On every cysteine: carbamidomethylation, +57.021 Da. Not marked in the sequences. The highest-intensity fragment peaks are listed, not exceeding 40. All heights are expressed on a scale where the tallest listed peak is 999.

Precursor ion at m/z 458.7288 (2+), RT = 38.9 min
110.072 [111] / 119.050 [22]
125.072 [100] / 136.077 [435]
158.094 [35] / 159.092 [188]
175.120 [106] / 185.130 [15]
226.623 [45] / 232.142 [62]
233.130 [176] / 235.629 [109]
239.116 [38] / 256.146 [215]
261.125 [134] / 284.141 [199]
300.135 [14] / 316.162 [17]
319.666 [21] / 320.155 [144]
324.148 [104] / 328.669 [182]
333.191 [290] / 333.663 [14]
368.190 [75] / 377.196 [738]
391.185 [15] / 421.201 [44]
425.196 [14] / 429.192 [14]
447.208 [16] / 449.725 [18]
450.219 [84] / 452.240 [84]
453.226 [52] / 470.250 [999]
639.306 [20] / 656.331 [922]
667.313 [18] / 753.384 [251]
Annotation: y1 +R at 175.120 | y2 +G at 232.142 | y3 +T at 333.191 | y4 +H at 470.250 | y4++ at 235.629 | y5 +W at 656.331 | y5++ at 328.669 | y6 +P at 753.384 | y6++ at 377.196 | b2 +YP at 261.125 | b3 +W at 447.208 | y1-NH3 at 158.094 | y3-NH3 at 316.162 | y4-H2O at 452.240 | y4-NH3 at 453.226 | y4-H2O++ at 226.623 | y5-NH3 at 639.306 | y5-H2O++ at 319.666 | y5-NH3++ at 320.155 | y6-H2O++ at 368.190 | b3-H2O at 429.192 | a2 at 233.130 | p-H2O++ at 449.725 | p-NH3++ at 450.219 | internal HT at 239.116 | internal PW-CO at 256.146 | internal PW at 284.141 | internal WH at 324.148 | internal PWH at 421.201 | internal WHT at 425.196 | Imm-H at 110.072 | Imm-Y at 136.077 | Imm-W at 159.092
Potential peptides:
- YPWHTGR	99%
Calculated monoisotopic mass: 915.4351 Da
Share of listed intensity explained: 97%
Organism: Homo sapiens
Residues whose order the peaks leave open: none

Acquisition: This sample is of Homo sapiens origin. Spectra were acquired by HCD fragmentation.